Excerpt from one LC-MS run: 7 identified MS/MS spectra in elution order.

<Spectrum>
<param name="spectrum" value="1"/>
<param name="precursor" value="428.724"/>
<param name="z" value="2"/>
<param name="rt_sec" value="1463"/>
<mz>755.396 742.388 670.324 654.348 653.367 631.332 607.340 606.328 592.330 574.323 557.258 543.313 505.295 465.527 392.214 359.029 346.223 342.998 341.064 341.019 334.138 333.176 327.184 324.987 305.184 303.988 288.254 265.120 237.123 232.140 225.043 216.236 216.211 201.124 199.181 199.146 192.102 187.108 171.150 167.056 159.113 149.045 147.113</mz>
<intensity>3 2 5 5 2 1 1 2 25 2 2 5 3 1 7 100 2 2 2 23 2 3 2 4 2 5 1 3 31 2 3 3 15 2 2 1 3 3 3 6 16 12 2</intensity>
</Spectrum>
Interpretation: TYSISGTK
Confidence in the match: 0.99
Peak assignments: y1+ (147.113), a2+ (237.123), b2+ (265.120), y3+ (305.184), b3-H2O+ (334.138), y4+ (392.214), y5+ (505.295), y6-H2O+ (574.323), y6+ (592.330), y7+ (755.396)

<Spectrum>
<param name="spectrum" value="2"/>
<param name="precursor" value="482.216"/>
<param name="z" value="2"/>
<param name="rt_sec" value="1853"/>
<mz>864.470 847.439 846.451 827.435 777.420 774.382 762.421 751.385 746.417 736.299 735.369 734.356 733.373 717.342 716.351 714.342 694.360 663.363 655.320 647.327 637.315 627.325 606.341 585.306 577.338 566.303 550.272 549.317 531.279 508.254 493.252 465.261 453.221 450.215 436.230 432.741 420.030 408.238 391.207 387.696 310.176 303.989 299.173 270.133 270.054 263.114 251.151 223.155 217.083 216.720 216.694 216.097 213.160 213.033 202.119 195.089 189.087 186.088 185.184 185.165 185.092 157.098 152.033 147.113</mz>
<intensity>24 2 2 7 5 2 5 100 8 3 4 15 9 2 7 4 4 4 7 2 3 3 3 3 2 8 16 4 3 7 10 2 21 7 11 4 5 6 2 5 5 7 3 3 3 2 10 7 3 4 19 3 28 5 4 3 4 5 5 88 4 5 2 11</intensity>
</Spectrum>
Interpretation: (ac)-M(ox)HVDFEK
Confidence in the match: 0.90
Peak assignments: y1+ (147.113), b2-CH4SO+ (263.114), y6++ (387.696), precursor-CH4SO++ (450.215), y5+ (637.315), y6+ (774.382)
Likely interfering peptide: HLEQFYK (2+), giving b2+ (251.151), y2+ (310.176), b4+ (508.254), y4+ (585.306), b5+ (655.320), y5+ (714.342), y6+ (827.435)

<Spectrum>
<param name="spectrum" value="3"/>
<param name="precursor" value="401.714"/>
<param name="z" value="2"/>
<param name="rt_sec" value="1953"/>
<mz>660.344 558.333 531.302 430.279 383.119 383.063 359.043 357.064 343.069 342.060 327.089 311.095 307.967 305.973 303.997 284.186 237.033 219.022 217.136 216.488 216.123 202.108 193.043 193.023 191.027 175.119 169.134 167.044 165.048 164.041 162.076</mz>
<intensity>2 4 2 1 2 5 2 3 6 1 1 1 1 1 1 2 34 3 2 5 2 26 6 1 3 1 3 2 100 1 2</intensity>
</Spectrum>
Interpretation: AAEAVWR
Confidence in the match: 0.90
Peak assignments: y1+ (175.119), y4+ (531.302), y5+ (660.344)

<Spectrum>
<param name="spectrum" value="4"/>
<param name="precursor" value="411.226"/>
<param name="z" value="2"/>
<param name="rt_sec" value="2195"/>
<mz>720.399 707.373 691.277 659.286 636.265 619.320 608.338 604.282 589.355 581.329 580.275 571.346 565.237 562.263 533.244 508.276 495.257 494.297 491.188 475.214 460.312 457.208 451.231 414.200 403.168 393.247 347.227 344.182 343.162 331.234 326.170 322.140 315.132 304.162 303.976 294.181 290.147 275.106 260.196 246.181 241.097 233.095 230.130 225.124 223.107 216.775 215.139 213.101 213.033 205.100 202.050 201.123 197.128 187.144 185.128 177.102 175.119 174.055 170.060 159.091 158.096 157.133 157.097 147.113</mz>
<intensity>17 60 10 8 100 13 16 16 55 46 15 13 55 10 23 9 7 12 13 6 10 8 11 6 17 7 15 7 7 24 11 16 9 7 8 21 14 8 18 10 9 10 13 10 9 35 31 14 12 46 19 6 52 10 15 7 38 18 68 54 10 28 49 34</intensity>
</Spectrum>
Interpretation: TMEITVK
Confidence in the match: 0.99
Peak assignments: y1+ (147.113), a2+ (205.100), b2+ (233.095), y2+ (246.181), y3+ (347.227), b4-H2O+ (457.208), y4+ (460.312), y5-H2O+ (571.346), y5+ (589.355), y6+ (720.399)

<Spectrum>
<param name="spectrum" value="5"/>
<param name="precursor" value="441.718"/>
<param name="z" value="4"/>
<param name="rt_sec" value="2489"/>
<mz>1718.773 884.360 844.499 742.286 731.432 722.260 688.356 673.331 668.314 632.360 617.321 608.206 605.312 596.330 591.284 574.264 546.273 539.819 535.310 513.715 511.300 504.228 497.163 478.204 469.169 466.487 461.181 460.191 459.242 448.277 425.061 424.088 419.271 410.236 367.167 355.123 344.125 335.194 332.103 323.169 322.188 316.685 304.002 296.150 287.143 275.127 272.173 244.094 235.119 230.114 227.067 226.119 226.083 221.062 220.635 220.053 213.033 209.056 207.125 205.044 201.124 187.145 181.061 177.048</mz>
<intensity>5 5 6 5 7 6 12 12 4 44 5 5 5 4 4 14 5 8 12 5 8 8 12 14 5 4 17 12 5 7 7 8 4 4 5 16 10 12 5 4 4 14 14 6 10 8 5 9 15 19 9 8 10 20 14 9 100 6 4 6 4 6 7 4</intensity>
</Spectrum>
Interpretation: AAHDTDMAAAAAGVAPAPR
Confidence in the match: 0.90
Peak assignments: y4++ (220.635), y2+ (272.173), b10++ (478.204), y5+ (511.300), b11++ (513.715), b7+ (742.286), b9+ (884.360)
Likely interfering peptide: QDPHIVPSISTK (3+), giving b2+ (244.094), y3+ (335.194), y4+ (448.277), y5+ (535.310), y6+ (632.360), y7+ (731.432)

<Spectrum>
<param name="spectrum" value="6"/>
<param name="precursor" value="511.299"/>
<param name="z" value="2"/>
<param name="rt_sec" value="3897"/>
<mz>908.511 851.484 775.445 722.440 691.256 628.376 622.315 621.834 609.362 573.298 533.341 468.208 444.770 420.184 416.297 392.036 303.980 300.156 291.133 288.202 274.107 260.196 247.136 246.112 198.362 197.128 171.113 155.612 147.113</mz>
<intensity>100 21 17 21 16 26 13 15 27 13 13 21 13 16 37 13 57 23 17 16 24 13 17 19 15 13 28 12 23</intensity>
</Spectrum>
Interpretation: IGEISYVLK
Confidence in the match: 0.99
Peak assignments: y1+ (147.113), b2+ (171.113), y2+ (260.196), b3+ (300.156), y5+ (609.362), y6+ (722.440), y7+ (851.484), y8+ (908.511)

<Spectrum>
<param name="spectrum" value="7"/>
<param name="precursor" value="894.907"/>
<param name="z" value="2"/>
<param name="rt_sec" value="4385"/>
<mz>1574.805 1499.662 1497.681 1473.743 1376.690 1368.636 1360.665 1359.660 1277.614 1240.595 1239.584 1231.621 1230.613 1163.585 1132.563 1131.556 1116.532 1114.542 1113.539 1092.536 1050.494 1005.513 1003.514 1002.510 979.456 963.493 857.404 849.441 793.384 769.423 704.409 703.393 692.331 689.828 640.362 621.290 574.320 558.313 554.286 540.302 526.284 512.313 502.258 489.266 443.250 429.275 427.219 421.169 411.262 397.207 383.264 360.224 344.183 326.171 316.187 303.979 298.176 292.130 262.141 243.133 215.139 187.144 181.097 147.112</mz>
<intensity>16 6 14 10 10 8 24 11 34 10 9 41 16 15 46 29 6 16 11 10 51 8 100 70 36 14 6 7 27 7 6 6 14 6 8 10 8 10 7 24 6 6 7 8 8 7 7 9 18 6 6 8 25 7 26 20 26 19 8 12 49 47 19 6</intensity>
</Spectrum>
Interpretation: YQEEFENFQQALDK
Confidence in the match: 0.90
Peak assignments: y1+ (147.112), y2+ (262.141), b2+ (292.130), b3+ (421.169), y5+ (574.320), y7+ (849.441), y8+ (963.493), y9+ (1092.536), y10+ (1239.584), y10+ isotope (1240.595), y11+ (1368.636), y12+ (1497.681)
Likely interfering peptide: TITLEVEPSDTIENVK (2+), giving b2+ (215.139), b3+ (316.187), y3+ (360.224), y4+ (489.266), b5+ (558.313), y6+ (703.393), y9+ (1002.510), y10+ (1131.556), y11+ (1230.613), y12+ (1359.660)

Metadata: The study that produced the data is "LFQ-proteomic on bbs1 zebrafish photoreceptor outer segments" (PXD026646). Organism: Danio rerio. Conditions of this sample: material: photoreceptor outer segments (retina); genotype: bbs1 knockout; time: adult, 5 months; extract: sucrose gradient enriched outer segments. The proteins were cleaved with trypsin. For these measurements the instrument was Q Exactive HF and fragmentation was done by HCD.